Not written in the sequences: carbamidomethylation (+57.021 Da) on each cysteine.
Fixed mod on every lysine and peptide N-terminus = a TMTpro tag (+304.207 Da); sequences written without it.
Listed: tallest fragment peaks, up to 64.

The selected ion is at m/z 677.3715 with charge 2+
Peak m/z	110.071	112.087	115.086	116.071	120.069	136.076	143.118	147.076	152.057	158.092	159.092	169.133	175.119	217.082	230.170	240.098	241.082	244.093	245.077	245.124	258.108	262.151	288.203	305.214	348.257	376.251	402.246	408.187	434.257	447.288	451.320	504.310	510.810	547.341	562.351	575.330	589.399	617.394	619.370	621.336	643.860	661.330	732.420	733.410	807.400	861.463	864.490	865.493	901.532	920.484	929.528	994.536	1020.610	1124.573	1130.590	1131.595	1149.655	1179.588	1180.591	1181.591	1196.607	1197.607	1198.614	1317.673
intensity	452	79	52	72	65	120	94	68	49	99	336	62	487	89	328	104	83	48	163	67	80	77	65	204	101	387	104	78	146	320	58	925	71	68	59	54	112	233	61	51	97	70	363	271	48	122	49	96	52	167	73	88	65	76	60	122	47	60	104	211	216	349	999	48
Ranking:
1. ELEGPVYSR [99%]
Mods: only the fixed ones | Calculated mass: 1352.7261 Da | Precursor mass error: +1.8 ppm | Share of listed intensity explained: 22% | Backbone bonds with an ion: 6 of 8 | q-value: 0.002 | Protein's organism: Homo sapiens | Measured neutral mass: 1352.728 Da | Residues whose order the peaks leave open: E3-G4, P5-V6
What each peak is: {"175.119": "y1", "733.410": "b4", "305.214": "intact tag", "920.484": "y8", "434.257": "b1", "136.076": "immonium Y", "158.092": "y1-NH3", "112.087": "immonium R-NH3", "408.187": "y3-NH3", "262.151": "y2", "929.528": "b6", "661.330": "y6-NH3", "547.341": "b2", "245.124": "y2-NH3", "901.532": "a6", "621.336": "y5", "807.400": "y7"}
Likely co-fragmented peptide: AAGIDEQENWHEGKENIR, 4+, precursor 676.85. Ions: y2 288.203, y3 402.246, b2 447.288, b3 504.310, b4 617.394, b5 732.420, b6 861.463, y6 1020.610, y7 1149.655

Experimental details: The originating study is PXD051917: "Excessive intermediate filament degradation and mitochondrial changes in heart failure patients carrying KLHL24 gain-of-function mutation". The sample material stems from Homo sapiens. For digestion, trypsin was used. The fragmentation method was HCD, and the measurements were made on Orbitrap Exploris 480.